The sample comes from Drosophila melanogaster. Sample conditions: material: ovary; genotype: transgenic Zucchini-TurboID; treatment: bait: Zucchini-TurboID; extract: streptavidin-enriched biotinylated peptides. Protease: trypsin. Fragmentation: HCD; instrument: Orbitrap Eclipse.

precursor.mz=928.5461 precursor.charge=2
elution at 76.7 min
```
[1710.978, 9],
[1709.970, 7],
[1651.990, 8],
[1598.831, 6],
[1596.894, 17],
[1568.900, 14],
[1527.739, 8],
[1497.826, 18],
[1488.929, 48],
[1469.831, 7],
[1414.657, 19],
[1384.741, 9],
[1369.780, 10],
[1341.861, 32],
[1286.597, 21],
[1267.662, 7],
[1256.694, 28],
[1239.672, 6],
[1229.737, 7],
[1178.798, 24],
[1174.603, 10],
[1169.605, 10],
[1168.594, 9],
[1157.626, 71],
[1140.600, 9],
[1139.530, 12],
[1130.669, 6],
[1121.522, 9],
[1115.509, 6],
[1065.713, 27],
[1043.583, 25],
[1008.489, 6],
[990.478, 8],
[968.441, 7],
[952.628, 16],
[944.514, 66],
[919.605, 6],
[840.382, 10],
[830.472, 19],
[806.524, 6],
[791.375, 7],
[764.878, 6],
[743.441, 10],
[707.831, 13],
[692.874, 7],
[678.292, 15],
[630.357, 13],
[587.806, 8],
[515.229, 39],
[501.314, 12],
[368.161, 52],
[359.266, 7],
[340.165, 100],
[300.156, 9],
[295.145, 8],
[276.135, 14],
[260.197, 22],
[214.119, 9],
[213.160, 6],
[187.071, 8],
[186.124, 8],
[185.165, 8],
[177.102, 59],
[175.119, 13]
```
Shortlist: {"(cam)-FYFYLINRPILVLK": 0.80}
Matched peaks:
177.10: a(1)
185.17: int LV-28
213.16: int LV
260.20: y(2)
340.17: a(2)
359.27: y(3)
368.16: b(2)
515.23: b(3)
587.81: b(8)^2
678.29: b(4)
692.87: b(10)^2
791.38: b(5)
952.63: y(8)
1065.71: y(9)
1174.60: b(8)
1178.80: y(10)
1341.86: y(11)
1384.74: b(10)
1469.83: a(11)
1488.93: y(12)
1497.83: b(11)
1568.90: a(12)
1596.89: b(12)
1651.99: y(13)
1709.97: b(13)
1710.98: b(13) 13C